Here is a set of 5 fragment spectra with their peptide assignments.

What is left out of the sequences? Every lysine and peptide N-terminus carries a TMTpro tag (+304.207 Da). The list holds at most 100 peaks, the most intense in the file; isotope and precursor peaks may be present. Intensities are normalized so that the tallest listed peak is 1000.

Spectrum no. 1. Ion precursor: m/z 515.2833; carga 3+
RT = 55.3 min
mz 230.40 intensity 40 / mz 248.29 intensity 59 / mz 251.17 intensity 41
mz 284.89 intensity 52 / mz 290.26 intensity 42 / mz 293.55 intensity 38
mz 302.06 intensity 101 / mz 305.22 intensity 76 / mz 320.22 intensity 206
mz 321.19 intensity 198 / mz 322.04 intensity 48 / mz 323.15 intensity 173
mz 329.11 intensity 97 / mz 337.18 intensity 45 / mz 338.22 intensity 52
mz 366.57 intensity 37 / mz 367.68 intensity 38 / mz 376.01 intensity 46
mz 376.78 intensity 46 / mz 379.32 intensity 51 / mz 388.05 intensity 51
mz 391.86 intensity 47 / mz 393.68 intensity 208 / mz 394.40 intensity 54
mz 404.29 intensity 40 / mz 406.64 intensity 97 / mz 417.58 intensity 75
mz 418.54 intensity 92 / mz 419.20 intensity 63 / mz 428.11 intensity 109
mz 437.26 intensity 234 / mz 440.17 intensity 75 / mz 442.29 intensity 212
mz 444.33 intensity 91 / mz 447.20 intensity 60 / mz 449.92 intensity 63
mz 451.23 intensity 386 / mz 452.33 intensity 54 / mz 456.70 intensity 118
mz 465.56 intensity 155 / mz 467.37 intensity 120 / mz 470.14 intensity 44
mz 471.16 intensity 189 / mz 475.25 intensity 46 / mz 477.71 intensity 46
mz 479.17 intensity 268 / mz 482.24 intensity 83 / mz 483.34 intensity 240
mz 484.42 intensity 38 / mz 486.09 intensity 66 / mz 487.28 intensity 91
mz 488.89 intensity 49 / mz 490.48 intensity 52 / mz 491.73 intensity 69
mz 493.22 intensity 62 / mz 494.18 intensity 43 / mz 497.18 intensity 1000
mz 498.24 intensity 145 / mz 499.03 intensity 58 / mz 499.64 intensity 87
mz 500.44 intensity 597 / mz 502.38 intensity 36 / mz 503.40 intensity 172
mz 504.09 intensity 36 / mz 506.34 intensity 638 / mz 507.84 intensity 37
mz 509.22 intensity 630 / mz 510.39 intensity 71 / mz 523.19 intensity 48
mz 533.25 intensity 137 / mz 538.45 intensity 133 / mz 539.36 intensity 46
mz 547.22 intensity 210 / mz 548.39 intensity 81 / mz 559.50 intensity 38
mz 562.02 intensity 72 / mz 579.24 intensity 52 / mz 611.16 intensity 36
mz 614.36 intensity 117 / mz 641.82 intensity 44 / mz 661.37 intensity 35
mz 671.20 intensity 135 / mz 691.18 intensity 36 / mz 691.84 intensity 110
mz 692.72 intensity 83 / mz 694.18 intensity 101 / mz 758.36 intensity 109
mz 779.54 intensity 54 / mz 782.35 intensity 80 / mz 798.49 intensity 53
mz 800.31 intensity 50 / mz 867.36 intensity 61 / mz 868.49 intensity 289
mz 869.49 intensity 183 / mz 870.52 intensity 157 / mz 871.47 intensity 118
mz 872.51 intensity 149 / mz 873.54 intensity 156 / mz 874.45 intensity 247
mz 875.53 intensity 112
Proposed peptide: HSGAESGYK, probability 99%
Mass error: -0.4 ppm | Explained intensity: 22% | Bonds covered: 6 of 8 | Neutral mass: 1542.828 Da
Peak labels:
p-H2O^3	509.22
y1	451.23
b6^2	437.26
b1	442.29
b8^2	547.22
b5^2	393.68
b6	873.54
b8-H2O^2	538.45
y2	614.36
y4	758.36
b4^2	329.11
y5^2	444.33
y1 iso1	452.33

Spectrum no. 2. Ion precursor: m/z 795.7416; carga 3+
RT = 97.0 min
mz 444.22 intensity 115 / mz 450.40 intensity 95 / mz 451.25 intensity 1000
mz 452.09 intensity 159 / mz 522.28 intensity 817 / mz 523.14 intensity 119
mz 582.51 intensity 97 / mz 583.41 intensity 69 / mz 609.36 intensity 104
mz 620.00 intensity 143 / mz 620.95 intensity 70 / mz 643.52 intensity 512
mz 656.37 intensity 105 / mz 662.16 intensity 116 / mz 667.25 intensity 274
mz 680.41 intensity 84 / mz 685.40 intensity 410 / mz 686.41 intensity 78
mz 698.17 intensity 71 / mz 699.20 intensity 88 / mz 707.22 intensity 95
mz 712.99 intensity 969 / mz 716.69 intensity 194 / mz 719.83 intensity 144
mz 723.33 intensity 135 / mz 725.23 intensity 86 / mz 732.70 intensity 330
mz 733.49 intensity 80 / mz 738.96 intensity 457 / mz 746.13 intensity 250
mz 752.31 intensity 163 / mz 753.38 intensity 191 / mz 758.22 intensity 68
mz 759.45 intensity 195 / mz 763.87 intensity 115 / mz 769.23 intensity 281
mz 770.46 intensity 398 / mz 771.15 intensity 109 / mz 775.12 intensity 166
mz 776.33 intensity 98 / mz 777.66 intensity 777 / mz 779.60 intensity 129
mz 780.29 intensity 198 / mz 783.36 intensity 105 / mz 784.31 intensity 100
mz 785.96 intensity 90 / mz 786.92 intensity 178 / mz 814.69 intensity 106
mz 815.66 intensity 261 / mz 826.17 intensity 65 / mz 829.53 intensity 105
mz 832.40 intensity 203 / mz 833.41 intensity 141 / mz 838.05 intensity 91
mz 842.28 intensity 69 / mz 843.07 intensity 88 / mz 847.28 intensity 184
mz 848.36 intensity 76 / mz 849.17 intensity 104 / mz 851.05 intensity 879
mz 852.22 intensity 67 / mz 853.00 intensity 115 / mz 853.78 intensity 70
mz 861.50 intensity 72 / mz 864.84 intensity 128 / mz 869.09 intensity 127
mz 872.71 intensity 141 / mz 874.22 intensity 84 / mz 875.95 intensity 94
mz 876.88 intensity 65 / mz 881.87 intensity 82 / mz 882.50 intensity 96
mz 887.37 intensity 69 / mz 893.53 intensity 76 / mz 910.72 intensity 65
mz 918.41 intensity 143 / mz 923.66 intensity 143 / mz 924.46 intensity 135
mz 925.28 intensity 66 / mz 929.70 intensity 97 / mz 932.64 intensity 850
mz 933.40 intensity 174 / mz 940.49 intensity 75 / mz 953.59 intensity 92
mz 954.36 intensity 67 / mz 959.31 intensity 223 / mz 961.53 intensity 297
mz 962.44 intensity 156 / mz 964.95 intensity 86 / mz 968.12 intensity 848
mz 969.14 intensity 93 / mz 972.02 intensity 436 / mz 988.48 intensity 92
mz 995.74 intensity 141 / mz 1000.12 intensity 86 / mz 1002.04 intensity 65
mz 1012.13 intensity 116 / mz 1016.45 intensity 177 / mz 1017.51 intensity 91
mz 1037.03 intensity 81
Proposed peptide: DEIGEFSDNIEFYAK, probability 99%
Mass error: -0.1 ppm | Explained intensity: 40% | Bonds covered: 6 of 14 | Neutral mass: 2384.203 Da
Peak labels:
y1	451.25
b10^2	712.99
b12^2	851.05
b13^2	932.64
b14^2	968.12
y2	522.28
b11^2	777.66
y3	685.40
y5	961.53
y4	832.40
y1 iso1	452.09
y5 iso1	962.44
y2 iso1	523.14
b9^2	656.37
y3 iso1	686.41

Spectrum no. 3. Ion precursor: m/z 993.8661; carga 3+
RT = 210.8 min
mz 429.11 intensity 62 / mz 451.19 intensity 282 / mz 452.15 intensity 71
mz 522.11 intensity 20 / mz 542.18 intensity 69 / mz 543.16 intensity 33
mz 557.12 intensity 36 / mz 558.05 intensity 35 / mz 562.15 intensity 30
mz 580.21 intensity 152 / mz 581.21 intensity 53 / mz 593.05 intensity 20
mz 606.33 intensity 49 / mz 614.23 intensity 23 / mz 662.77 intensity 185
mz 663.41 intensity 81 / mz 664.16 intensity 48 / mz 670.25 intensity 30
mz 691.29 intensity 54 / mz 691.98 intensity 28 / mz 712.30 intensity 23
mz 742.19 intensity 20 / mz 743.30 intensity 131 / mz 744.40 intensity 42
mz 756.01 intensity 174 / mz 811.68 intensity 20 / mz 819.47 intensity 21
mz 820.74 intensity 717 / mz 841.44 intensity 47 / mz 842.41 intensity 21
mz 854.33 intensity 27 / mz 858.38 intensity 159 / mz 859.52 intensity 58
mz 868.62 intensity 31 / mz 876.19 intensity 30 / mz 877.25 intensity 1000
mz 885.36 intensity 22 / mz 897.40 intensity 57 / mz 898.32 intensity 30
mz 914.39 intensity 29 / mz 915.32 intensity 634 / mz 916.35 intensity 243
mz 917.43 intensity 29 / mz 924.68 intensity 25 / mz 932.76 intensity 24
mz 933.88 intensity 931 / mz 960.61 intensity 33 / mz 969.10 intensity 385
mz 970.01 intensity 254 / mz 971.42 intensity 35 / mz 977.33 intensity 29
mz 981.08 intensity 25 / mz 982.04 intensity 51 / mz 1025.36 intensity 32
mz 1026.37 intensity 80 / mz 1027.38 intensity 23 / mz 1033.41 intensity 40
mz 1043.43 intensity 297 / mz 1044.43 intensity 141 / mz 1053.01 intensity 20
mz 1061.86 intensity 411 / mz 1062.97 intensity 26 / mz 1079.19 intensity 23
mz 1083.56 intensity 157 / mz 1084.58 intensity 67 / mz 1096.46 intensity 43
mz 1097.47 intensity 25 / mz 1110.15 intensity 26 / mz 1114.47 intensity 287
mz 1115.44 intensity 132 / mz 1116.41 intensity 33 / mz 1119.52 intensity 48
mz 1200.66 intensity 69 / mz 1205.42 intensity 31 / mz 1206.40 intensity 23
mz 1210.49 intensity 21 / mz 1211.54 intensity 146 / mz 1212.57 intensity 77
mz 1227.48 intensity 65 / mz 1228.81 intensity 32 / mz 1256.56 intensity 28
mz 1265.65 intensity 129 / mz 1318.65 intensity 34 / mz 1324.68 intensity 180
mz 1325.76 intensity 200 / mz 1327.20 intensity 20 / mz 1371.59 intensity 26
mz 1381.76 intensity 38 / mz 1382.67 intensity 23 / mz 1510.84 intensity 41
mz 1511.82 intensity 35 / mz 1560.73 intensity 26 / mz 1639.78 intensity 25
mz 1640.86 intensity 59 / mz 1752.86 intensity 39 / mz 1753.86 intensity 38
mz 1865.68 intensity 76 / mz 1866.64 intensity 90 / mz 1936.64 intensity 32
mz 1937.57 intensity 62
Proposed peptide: FFLEEIQLGEELLAQGDYEK, probability 99%
Mass error: -0.3 ppm | Explained intensity: 75% | Bonds covered: 16 of 19 | Neutral mass: 2978.576 Da
Peak labels:
b12^2	877.25
b13^2	933.88
b11^2	820.74
y5	915.32
b16^2	1061.86
b14^2	969.10
y6	1043.43
y7	1114.47
y1	451.19
y5 iso1	916.35
b8^2	662.77
b8	1324.68
b10^2	756.01
y4	858.38
b6	1083.56
y2	580.21
b7	1211.54
y6 iso1	1044.43
y7 iso1	1115.44
y3	743.30
y6-NH3	1026.37
b7 iso1	1212.57
b18^2	1200.66
b6 iso1	1084.58
y8	1227.48
y4 iso1	859.52
y5-H2O	897.40
b4	841.44
y7-H2O	1096.46
y3 iso1	744.40
b10	1510.84
b12	1752.86
b9	1381.76
b12 iso1	1753.86
b10 iso1	1511.82
b11	1639.78
b3	712.30
y6-NH3 iso1	1027.38
b9 iso1	1382.67
y8^2	614.23
y8-NH3	1210.49
b4 iso1	842.41

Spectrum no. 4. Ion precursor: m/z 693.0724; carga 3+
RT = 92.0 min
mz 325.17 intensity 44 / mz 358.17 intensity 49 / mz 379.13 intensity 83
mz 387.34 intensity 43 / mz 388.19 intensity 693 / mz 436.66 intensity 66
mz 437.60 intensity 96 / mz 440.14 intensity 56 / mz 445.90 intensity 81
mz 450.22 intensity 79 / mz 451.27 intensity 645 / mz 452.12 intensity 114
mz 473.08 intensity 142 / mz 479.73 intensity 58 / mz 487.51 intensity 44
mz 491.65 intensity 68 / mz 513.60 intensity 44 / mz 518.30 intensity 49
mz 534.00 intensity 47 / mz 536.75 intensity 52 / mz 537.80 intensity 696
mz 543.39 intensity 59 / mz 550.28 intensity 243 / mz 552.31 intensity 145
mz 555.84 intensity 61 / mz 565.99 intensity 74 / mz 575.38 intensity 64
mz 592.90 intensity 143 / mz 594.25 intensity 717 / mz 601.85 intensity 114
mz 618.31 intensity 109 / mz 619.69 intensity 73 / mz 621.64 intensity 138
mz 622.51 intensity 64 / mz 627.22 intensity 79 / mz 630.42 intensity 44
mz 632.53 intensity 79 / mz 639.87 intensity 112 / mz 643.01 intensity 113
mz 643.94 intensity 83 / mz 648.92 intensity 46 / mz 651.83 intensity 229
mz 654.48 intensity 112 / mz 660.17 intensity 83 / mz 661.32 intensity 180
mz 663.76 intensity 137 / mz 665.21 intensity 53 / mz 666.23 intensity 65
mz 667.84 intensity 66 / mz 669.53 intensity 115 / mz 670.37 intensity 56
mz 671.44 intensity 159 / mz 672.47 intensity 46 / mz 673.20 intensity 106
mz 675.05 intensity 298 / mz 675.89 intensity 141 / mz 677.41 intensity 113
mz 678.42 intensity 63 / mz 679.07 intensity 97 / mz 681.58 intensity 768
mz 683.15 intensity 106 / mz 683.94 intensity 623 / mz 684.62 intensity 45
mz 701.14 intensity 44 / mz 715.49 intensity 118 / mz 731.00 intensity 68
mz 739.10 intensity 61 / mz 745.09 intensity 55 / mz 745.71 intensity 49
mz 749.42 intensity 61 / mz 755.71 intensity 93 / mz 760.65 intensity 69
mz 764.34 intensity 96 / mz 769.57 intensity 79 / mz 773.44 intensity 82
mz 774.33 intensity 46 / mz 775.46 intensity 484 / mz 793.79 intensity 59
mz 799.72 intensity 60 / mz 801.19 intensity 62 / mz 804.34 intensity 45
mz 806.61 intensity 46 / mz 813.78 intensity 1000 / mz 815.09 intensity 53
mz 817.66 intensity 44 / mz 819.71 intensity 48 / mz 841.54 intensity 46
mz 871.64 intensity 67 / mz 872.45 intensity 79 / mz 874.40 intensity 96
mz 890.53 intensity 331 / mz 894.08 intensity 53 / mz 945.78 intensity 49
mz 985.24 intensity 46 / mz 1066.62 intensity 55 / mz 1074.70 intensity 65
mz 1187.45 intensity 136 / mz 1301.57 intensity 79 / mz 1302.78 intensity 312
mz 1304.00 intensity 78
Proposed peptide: VVEIEAEIDPQVK, probability 99%
Mass error: -0.5 ppm | Explained intensity: 47% | Bonds covered: 7 of 12 | Neutral mass: 2076.195 Da
Peak labels:
b12^2	813.78
b8^2	594.25
b7^2	537.80
y4^2	388.19
y1	451.27
y4	775.46
y5	890.53
b9	1302.78
y2	550.28
b9^2	651.83
y3-NH3	661.32
b6^2	473.08
b8	1187.45
y1 iso1	452.12
b9-H2O^2	643.01
b5	874.40
b11^2	764.34
y5^2	445.90
y5-H2O	872.45
b7	1074.70

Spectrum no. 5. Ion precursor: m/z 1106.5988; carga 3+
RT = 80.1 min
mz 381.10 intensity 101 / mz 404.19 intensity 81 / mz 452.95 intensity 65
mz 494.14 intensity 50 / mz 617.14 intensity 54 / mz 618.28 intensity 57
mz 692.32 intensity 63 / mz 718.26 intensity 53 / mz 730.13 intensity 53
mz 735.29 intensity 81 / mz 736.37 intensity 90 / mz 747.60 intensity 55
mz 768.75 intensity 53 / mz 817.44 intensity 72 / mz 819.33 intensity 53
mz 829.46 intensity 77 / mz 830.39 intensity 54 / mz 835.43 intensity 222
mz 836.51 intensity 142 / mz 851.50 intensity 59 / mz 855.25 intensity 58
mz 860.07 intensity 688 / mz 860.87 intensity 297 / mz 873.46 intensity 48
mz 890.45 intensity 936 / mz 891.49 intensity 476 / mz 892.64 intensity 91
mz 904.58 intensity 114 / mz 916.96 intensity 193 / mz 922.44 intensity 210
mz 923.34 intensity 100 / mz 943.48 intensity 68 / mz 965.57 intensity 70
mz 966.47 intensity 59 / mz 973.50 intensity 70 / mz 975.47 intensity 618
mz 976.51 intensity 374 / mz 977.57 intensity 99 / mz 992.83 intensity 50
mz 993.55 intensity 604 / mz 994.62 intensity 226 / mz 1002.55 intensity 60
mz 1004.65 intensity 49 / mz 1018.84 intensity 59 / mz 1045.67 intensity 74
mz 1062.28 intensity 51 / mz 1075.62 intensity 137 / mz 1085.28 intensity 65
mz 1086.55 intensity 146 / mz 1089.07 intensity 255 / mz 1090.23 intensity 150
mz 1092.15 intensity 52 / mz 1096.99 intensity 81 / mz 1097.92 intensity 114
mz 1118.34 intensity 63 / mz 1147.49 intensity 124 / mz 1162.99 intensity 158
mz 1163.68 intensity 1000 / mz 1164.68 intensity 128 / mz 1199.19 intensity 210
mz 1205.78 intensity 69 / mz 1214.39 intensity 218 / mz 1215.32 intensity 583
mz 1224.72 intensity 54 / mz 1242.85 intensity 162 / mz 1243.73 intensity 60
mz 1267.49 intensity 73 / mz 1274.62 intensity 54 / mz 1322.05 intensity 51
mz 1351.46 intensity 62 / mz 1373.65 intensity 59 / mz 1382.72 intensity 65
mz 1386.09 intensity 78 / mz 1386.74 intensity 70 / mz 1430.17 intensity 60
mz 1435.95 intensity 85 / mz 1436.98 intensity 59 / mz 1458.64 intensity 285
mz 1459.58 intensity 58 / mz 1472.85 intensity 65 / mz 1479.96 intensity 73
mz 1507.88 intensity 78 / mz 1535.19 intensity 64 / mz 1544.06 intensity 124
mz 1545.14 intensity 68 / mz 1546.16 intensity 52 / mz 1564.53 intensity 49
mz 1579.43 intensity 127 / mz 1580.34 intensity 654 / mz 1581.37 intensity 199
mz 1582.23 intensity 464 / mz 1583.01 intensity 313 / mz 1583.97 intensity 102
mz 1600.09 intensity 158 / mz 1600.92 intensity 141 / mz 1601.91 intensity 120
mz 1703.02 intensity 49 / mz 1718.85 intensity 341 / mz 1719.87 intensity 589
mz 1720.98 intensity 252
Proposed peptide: VGSSTVSAPGPELLPSKPDGSQGGELSR, probability 99%
Mass error: -0.4 ppm | Explained intensity: 37% | Bonds covered: 11 of 27 | Neutral mass: 3316.775 Da
Peak labels:
y9	890.45
y14^2	860.07
b8-H2O	975.47
b8	993.55
y9 iso1	891.49
b8-H2O iso1	976.51
y14	1718.85
b8 iso1	994.62
b6	835.43
b7	922.44
y15^2	916.96
y20^2	1162.99
y18^2	1086.55
b6 iso1	836.51
b10	1147.49
b7 iso1	923.34
b5	736.37
b1	404.19
b6-H2O	817.44
a8	965.57
b12	1373.65
y6	618.28
y9-NH3	873.46

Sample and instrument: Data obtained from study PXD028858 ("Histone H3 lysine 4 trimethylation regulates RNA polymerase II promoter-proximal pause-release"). This sample is of Mus musculus origin. Cell lysates immunoprecipitated with anti-RNAPII (8WG16) or IgG, on-bead trypsin/LysC digestion, TMTpro labelling, pooled, high-pH reversed-phase fractionation into 4 fractions plus unfractionated; nanoAcquity LC on Orbitrap Fusion Lumos. Sample conditions: strain: E14 embryonic stem cells, DPY30-mAID; material: cells; extract: immunoprecipitate; mixed conditions: vehicle (DMSO) 0 h and auxin 8 h; anti-RNA polymerase II and IgG control pull-downs. The digesting enzyme was trypsin. Peptides were fragmented with CID and the spectra were recorded on Orbitrap Fusion Lumos. The fragment scans are low resolution (about ±0.5 m/z).